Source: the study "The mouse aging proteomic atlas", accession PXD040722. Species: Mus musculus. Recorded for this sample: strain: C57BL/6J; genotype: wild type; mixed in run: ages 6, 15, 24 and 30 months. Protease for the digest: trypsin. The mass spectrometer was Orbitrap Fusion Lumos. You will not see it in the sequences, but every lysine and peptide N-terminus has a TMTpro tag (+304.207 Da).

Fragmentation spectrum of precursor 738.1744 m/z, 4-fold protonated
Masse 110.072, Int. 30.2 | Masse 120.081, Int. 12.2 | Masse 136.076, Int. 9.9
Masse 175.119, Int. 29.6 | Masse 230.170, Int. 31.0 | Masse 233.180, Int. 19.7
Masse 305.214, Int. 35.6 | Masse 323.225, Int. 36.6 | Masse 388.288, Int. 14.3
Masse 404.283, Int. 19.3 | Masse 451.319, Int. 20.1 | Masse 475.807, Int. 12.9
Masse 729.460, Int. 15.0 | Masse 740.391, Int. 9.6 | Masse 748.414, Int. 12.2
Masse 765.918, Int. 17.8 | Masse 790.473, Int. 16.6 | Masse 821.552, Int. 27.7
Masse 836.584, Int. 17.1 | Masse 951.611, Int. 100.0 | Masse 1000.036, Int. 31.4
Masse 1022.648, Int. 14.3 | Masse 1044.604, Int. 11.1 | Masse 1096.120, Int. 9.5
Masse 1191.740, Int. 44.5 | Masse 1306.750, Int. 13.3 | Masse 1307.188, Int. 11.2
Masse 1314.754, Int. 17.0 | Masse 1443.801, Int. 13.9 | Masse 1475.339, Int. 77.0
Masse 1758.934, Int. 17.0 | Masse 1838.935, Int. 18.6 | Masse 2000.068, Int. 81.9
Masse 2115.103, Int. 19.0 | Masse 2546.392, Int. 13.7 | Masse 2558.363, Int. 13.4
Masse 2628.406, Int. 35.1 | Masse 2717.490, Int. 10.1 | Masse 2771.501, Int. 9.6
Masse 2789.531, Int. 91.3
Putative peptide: VKN(+0.98)AYEESLDQLETLKR [secure, 99%]
Modifications: deamidation on N3 | Error: +1.5 ppm | Matched intensity: 55% | Backbone bonds with an ion: 11 of 16 | Protein match: Myosin-4 (Myh4, Q5SX39) | Protein positions: 1488-1504
Peaks accounted for: imm. Y (136.08); y1 (175.12); whole tag (305.21); b1 (404.28); b8++ (765.92); y4 (821.55); b2 (836.58); b3 (951.61); y14++ (1000.04); b4 (1022.65); y7 (1191.74); b6 (1314.75); b7 (1443.80); prec++ (1475.34); b10 (1758.93); b12 (2000.07); y16 (2546.39)